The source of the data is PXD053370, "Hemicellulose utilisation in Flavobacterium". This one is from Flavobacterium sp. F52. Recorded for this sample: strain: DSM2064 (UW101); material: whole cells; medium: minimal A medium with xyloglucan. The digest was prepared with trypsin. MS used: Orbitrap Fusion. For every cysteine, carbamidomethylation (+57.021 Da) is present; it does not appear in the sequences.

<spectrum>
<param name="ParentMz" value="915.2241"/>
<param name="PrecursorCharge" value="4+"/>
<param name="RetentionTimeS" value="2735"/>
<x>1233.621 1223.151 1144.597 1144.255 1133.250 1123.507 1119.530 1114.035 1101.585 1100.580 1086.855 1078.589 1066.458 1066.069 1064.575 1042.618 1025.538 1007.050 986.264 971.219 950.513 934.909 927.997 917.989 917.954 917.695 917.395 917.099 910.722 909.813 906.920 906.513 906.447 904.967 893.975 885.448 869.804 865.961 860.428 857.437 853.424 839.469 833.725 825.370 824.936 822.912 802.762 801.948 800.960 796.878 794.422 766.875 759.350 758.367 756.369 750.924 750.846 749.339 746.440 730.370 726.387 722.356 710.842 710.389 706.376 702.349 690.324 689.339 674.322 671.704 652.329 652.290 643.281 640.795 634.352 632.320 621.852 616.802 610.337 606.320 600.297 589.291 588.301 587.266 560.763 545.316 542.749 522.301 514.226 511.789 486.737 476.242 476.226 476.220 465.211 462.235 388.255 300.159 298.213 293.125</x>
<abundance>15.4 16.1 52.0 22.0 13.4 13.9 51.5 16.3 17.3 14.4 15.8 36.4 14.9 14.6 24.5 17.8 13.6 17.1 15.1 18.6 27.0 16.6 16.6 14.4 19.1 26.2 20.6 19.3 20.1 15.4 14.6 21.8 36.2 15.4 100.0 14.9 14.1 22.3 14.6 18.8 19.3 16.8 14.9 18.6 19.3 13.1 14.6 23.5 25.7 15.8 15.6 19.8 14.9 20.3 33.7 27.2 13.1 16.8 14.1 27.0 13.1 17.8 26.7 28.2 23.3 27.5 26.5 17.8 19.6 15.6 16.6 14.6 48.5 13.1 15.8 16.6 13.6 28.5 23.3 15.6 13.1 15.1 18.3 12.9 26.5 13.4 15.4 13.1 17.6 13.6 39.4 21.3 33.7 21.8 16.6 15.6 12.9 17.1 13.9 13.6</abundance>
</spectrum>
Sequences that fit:
1. NIPVYDIETTAEIADLLGETNSQKPISFLNVPR: 0.60
Annotation: y9 1042.618, y16²⁺ 893.975, y17²⁺ 950.513, y18²⁺ 1007.050, y18³⁺ 671.704, y19²⁺ 1064.575, y31³⁺ 1144.255, b6 702.349, y16-NH3²⁺ 885.448, precursor-H2O⁴⁺ 910.722, y31³⁺+i 1144.597